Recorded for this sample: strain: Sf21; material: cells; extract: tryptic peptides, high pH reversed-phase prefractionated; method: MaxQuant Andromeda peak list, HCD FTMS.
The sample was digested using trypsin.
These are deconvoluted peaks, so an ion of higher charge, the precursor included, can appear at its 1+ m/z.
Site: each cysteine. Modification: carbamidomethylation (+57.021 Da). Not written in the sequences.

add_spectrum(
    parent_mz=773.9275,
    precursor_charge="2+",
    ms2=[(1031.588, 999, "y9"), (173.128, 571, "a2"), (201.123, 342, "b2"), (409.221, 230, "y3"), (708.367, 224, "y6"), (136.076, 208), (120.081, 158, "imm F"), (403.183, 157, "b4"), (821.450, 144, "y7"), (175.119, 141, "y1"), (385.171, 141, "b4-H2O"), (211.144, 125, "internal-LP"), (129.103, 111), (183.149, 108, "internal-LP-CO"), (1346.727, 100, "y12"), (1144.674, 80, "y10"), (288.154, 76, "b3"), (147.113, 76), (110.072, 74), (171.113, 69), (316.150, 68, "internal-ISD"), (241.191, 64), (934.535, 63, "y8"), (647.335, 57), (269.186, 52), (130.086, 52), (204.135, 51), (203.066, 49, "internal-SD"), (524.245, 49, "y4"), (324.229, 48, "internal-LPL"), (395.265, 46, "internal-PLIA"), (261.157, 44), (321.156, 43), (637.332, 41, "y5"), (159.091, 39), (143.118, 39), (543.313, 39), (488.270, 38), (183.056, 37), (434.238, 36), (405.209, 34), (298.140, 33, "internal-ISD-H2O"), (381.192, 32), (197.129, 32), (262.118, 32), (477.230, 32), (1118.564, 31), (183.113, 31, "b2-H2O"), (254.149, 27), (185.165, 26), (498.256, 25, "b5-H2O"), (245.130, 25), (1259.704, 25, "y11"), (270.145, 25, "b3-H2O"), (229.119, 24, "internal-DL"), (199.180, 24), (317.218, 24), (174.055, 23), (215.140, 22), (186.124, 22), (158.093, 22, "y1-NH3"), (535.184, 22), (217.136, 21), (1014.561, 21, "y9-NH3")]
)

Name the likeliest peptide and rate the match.
SISDLPLIAIDSFR
Estimated confidence: very high

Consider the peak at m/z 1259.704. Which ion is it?
For m/z 1259.704, the assignment is y11: the last 11 residues (DLPLIAIDSFR), charge 1+.

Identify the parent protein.
SFRICE_010556 (SFRICE_010556, A0A2H1VKI1, Spodoptera frugiperda), residues 319 to 332 (not unique: other genes encoding it, 2).

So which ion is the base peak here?
What appears at m/z 1031.588 is y9, namely the last 9 residues (PLIAIDSFR), charge 1+.